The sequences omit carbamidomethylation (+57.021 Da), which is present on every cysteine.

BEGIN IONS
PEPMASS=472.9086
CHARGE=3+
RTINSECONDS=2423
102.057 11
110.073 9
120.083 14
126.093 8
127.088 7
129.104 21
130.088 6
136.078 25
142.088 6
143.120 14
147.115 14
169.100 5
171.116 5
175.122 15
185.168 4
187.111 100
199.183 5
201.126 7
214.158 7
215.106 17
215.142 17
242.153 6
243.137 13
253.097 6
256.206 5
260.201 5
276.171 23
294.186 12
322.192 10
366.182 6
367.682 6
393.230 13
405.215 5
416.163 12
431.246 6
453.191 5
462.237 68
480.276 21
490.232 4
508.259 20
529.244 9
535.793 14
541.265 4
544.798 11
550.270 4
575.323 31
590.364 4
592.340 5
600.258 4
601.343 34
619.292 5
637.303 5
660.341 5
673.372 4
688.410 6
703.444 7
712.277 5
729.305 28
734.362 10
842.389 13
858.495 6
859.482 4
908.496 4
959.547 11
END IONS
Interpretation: NNHSFEIIGETR
P(correct): 99%
Modifications: none; Monoisotopic mass: 1415.6793 Da; Precursor error: +17.4 ppm; Intensity explained: 30%; Bond coverage: 8 of 11; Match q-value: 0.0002; Organism: Brochothrix thermosphacta; Observed mass: 1415.704 Da; Order taken from the database: N1-S4
Identified fragments: [(462.237, "y4"), (575.323, "y5"), (729.305, "b6"), (276.171, "y2"), (175.122, "y1"), (120.083, "immonium F"), (842.389, "b7"), (102.057, "immonium E"), (110.073, "immonium H"), (688.410, "y6"), (453.191, "b4"), (712.277, "b6-NH3"), (405.215, "y3"), (600.258, "b5")]
Probably co-isolated: DVLETGKEIHFK/3 at m/z 472.60, with y1 147.115, b2 215.106, y2 294.186, y3 431.246, y5 673.372, y7 858.495, y8 959.547

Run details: Sample conditions: material: bacterial cells; medium: meat simulation medium; time: exponential growth phase. Enzyme: trypsin. The measurements used Q Exactive HF-X as the mass spectrometer and HCD for fragmentation.